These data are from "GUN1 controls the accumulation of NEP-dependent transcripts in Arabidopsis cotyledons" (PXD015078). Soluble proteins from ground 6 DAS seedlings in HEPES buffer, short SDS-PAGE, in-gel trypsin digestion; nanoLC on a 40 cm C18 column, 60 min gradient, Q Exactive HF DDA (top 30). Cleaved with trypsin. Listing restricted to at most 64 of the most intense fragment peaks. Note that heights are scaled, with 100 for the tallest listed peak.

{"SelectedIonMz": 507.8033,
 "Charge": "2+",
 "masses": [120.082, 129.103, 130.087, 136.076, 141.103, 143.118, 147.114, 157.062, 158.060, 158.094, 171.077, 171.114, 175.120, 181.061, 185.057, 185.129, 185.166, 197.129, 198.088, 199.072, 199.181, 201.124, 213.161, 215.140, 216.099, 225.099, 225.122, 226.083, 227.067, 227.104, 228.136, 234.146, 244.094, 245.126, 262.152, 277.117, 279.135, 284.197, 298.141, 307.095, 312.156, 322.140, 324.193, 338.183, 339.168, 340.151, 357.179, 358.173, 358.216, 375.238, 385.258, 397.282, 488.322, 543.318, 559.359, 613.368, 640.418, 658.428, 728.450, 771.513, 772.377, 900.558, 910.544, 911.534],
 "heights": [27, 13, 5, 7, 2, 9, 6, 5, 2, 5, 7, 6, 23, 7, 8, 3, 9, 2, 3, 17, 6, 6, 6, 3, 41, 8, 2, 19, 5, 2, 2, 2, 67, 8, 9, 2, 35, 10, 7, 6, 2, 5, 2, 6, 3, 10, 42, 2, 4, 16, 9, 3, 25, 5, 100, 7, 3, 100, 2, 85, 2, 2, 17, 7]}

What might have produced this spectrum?
1) NELVALLSR | very strong

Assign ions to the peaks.
* 143.118 = internal-VA-28
* 158.094 = y1-17
* 171.114 = internal-VA
* 175.120 = y1
* 185.129 = internal-AL
* 185.166 = internal-LV-28
* 201.124 = internal-LS
* 213.161 = internal-LV
* 216.099 = a2
* 226.083 = b2-18
* 227.067 = b2-17
* 244.094 = b2
* 245.126 = y2-17
* 262.152 = y2
* 284.197 = internal-LVA
* 339.168 = b3-18
* 340.151 = b3-17
* 357.179 = b3
* 375.238 = y3
* 397.282 = internal-LVAL
* 488.322 = y4
* 559.359 = y5
* 640.418 = y6-18
* 658.428 = y6
* 771.513 = y7
* 900.558 = y8

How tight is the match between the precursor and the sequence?
The computed m/z is 507.8007; the error is therefore +5.0 ppm.

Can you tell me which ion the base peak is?
That peak, m/z 559.359, is y5: the last 5 residues (ALLSR), charge 1+.